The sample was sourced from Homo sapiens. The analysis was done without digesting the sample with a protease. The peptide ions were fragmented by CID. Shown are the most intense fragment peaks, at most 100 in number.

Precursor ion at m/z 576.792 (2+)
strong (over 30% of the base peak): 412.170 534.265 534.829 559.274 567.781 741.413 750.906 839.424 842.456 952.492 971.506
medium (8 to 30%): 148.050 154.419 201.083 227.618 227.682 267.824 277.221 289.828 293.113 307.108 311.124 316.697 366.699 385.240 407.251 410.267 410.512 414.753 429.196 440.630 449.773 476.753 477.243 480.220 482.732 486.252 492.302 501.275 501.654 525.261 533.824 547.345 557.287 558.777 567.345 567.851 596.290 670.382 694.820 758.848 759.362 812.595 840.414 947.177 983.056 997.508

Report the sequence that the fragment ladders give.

At charge 2+, a precursor m/z of 576.792 gives a neutral mass of 1151.569 Da.

y fragments, read from the C-terminus, starting with one water and one proton (19.018):
y2 311.124: +292.106 = a gap, perhaps E + Y
y3 412.170: +101.046 = T
y5 596.290: +184.120 = a gap, perhaps A + L/I
y7 839.424: +243.134 = a gap, perhaps D + K, or R + S
y8 952.492: +113.068 = L/I
From: last y ion; to: whole peptide (MH+); difference: 200.08 = a gap, perhaps A + E

b-ion ladder, read starting at the N-terminus, from a single proton (1.007):
b2 201.083: +200.076 = a gap, perhaps A + E, or C + P
b4 429.196: +228.113 = a gap, perhaps D + L/I, or E + V, or M + P
b5 557.287: +128.091 = K
b6 670.382: +113.095 = L/I
b7 741.413: +71.031 = A
b8 842.456: +101.043 = T
b9 971.506: +129.050 = E
MH+ - H2O - last b ion: 163.06 = Y

From b 429.196, y 839.424 and the neutral mass: 115.04 = D

So far the sequence reads [gap 200.076]LDKLATEY, with masses in place of the unread parts. Read L as L or I.

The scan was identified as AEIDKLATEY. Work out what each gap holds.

- AE: calculated 200.080, observed 200.076
Calculated mass 1151.571 Da; observed 1151.569 Da.

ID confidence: 99%
Assignments: 311.124 [y2+] | 412.170 [y3+] | 596.290 [y5+] | 839.424 [y7+] | 952.492 [y8+] | 476.753 [y8++] | 201.083 [b2+] | 429.196 [b4+] | 557.287 [b5+] | 670.382 [b6+] | 741.413 [b7+] | 842.456 [b8+] | 971.506 [b9+] | 486.252 [b9++] | 293.113 [y2-H2O+] | 477.243 [b9-H2O++] | 567.781 [p-H2O++]